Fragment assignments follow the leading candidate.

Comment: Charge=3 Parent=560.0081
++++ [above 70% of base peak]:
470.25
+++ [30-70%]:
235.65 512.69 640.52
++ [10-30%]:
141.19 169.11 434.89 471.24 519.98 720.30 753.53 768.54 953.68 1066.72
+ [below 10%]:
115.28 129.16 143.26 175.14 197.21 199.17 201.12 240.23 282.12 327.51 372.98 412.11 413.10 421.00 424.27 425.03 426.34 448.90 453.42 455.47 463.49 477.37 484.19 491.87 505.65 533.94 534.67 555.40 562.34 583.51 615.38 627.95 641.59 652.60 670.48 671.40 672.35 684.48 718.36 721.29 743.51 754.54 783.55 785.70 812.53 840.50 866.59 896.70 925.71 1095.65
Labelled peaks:
y1 +R: 175.14
y4 +PVV: 470.25
y4^2+: 235.65
y5 +I: 583.51
y6 +G: 640.52
y7 +L: 753.53
y8 +L: 866.59
y10^2+ +KE: 562.34
y11^2+ +M: 627.95
y12^2+ +I: 684.48
y13^2+ +A: 720.30
y14^2+ +P: 768.54
y14^3+: 512.69
b2 +AA: 143.26
b3 +P: 240.23
b5 +AI: 424.27
b6 +M: 555.40
b8 +KE: 812.53
b9 +L: 925.71
b9^2+: 463.49
b10^2+ +L: 519.98
b11 +G: 1095.65
y11-H2O^3+: 413.10
a2: 115.28
y4 13C: 471.24
y6 13C: 641.59
y7 13C: 754.54
Potential peptides:
#1 AAPAIMKELLGIPVVR | very strong, 99%
Mods: none
Elemental formula: C77H136N20O19S
Calculated monoisotopic mass: 1677.0011 Da
Precursor mass error: +0.8 ppm
Matched intensity: 64%
Bond coverage: 11 of 15
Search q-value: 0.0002
From protein: Phosphoenolpyruvate carboxylase (ppc, A0A1S1P929)
Residues: 545-560
Organism: Methylorubrum extorquens
Neutral mass: 1677.002 Da

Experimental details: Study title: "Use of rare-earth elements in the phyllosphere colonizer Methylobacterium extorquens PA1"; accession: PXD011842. Organism(s): Methylorubrum extorquens PA1. Experimental condition: strain: PA1; material: bacterial cells. Proteolytic enzyme: trypsin. Which instrument and fragmentation? Orbitrap Fusion and HCD. Fragment m/z values are accurate only to about 0.5.